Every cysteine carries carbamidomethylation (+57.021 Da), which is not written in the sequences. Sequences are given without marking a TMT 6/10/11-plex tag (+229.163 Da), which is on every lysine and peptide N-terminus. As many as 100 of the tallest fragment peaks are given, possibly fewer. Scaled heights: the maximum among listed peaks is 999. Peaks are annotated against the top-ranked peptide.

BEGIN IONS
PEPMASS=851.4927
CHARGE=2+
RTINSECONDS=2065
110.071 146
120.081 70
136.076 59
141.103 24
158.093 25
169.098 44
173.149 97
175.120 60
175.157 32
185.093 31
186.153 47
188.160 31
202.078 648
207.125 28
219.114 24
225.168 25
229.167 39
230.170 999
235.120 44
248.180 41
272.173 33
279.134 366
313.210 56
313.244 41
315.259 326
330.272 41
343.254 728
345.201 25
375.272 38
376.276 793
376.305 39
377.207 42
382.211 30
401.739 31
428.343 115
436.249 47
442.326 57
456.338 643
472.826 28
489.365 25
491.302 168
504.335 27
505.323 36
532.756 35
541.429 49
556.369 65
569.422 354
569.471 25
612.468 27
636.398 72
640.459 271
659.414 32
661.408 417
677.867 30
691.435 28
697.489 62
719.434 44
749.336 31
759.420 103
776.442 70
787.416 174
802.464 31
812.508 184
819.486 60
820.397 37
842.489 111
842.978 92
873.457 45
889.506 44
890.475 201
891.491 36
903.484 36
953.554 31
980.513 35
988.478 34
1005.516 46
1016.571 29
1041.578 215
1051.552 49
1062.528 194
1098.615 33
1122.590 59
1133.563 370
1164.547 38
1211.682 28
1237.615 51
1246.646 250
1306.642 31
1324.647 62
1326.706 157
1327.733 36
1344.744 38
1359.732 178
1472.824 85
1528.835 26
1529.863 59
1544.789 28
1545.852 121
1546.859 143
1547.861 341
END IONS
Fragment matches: 230.170 -> intact tag; 315.259 -> a1; 343.254 -> b1; 376.276 -> y1; 428.343 -> a2; 456.338 -> b2; 491.302 -> y2; 541.429 -> a3; 569.422 -> b3; 612.468 -> a4; 640.459 -> b4; 661.408 -> y4; 776.442 -> y5; 812.508 -> b6; 842.489 -> p-H2O²⁺; 842.978 -> p-NH3²⁺; 873.457 -> y6-NH3; 890.475 -> y6; 988.478 -> y7-NH3; 1041.578 -> b8; 1062.528 -> y8; 1133.563 -> y9; 1211.682 -> b10; 1246.646 -> y10; 1326.706 -> b11; 1359.732 -> y11
Best match: LIIAGDNDGLDK
How sure: firm
Modified residues: only the fixed ones; Elemental formula: C69[13C]8H130N16[15N]2O24; Precursor error: -0.4 ppm; Protein match: Alpha/beta hydrolase (EU348_21040, A0A411DT76); Residues: 222-233; Neutral mass: 1700.971 Da; Peptide ends: one end was not made by the enzyme

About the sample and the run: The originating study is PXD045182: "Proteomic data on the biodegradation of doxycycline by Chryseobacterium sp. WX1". Taxon: Chryseobacterium sp. P567. Recorded for this sample: strain: WX1; material: cells; time: 24 h; medium: doxycycline degradation medium. The proteins were cleaved with trypsin. Instrument: Orbitrap Exploris 480 (fragmentation by HCD).